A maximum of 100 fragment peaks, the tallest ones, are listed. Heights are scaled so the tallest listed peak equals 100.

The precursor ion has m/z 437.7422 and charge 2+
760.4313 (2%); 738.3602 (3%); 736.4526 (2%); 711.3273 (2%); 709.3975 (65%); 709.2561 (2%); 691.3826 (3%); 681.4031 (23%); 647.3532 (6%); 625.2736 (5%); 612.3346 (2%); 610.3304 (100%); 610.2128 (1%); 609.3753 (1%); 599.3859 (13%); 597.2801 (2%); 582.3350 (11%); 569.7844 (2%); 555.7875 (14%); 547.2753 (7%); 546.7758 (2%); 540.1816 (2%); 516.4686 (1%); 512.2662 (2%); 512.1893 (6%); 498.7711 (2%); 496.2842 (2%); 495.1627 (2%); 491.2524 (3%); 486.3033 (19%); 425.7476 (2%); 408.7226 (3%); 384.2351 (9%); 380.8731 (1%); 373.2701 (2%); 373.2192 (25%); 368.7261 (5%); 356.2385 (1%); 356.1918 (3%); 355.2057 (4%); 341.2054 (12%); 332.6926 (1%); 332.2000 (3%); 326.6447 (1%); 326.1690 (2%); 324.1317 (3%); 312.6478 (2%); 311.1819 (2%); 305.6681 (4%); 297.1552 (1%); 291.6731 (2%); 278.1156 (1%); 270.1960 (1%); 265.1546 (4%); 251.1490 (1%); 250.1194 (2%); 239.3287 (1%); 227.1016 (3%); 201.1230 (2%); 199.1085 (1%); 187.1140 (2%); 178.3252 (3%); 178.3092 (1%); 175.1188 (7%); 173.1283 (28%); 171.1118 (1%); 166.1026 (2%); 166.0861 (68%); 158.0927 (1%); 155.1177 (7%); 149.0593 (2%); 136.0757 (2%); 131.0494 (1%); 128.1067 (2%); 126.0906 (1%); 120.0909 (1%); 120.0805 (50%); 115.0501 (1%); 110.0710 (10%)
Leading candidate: GGIRPEVF - 95%
Calculated mass: 873.4709 Da; Precursor error: -1.1 ppm; Cleavages seen: 5 of 7; Protein: BY PROTMAP: gi|472587499|gb|EMS24995.1| mitochondrial protein [Rhodosporidium toruloides NP11] gi|647398548|emb|CDR42565.1| RHTO0S07e01288g1_1 [Rhodosporidium toruloides] (FGENESH: predicted gene_12.51, A0A0K3CNI4); Residues: 88-95; Termini: one end was not made by the enzyme; Order not shown by the fragments: P5-E6
Peak assignments:
166.0861 → y1
265.1546 → y2
491.2524 → y4
647.3532 → y5
760.4313 → y6
115.0501 → b2
384.2351 → b4
610.3304 → b6
305.6681 → b6(2+)
709.3975 → b7
355.2057 → b7(2+)
297.1552 → b6-17(2+)
691.3826 → b7-18
356.2385 → a4
582.3350 → a6
681.4031 → a7
171.1118 → GI internal
199.1085 → PE-28 internal
227.1016 → PE internal
326.1690 → PEV internal
496.2842 → IRPE internal
120.0805 → Imm-F

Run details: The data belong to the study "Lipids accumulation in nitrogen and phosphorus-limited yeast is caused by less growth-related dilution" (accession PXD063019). Organisms in this study: Yarrowia lipolytica and Rhodotorula toruloides. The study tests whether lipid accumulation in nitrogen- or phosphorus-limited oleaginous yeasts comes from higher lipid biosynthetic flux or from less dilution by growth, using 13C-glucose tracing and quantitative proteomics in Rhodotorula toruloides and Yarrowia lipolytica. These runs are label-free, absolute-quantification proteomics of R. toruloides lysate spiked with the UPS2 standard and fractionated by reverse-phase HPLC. The sample: strain: IFO0880; material: cells; method: label-free data-dependent acquisition, Orbitrap Fusion Lumos. Protease for the digest: trypsin. For these spectra the fragmentation method was HCD.